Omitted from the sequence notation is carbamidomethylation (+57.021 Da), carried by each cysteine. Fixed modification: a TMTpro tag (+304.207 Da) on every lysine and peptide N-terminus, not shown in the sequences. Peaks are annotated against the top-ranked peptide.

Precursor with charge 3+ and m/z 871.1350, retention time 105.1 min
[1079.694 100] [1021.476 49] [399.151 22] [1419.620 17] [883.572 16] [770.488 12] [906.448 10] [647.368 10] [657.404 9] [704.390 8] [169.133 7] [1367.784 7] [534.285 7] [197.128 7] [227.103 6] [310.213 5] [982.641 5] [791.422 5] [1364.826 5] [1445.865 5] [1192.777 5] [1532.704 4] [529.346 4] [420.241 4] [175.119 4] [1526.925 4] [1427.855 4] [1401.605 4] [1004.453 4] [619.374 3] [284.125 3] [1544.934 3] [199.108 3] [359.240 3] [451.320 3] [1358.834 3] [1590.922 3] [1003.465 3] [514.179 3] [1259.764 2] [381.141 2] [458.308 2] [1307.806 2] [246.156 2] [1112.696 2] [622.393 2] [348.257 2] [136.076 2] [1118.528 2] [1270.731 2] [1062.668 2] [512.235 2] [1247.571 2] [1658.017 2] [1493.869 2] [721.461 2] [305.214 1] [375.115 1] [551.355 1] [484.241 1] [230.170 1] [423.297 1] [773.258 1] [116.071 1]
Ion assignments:
  175.119 y1
  246.156 y2
  359.240 y3
  458.308 y4
  529.346 y5
  657.404 y6
  770.488 y7
  883.572 y8
  982.641 y9
  1079.694 y10
  1192.777 y11
  1307.806 y12
  1364.826 y13
  1493.869 y14
  1590.922 y15
  420.241 b1
  534.285 b2
  647.368 b3
  704.390 b4
  791.422 b5
  906.448 b6
  1021.476 b7
  1118.528 b8
  1247.571 b9
  1419.620 b11
  1532.704 b12
  1062.668 y10-NH3
  1003.465 b7-H2O
  1004.453 b7-NH3
  1401.605 b11-H2O
  619.374 a3
  169.133 internal PV-CO
  197.128 internal PV
  199.108 internal PE-CO
  227.103 internal PE
  284.125 internal PEG
  310.213 internal IPV
  375.115 internal GSDD
  399.151 internal DPEG
  423.297 internal IPVL
  512.235 internal PEGDI
  551.355 internal PVLLQ
  622.393 internal PVLLQA
  305.214 tag ion
Interpretation: DNLGSDDPEGDIPVLLQAVLAR, 0.99
Calculated mass: 2610.3826 Da; Precursor error: +0.2 ppm; Backbone bonds with an ion: 21 of 21; Source protein: Nipped-B protein (Nipbl, A0A0G2K0J4); Precursor neutral mass: 2610.383 Da; Order taken from the database: none

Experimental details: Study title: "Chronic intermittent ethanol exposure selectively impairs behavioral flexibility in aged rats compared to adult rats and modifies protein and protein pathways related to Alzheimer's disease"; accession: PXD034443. Taxon: Rattus norvegicus. Recorded for this sample: material: hippocampus; time: young adult (8 weeks old at start); tmt mix: ethanol gavage and water gavage rats; fraction: 23. Proteolysis was carried out with trypsin. Instrument = Q Exactive HF.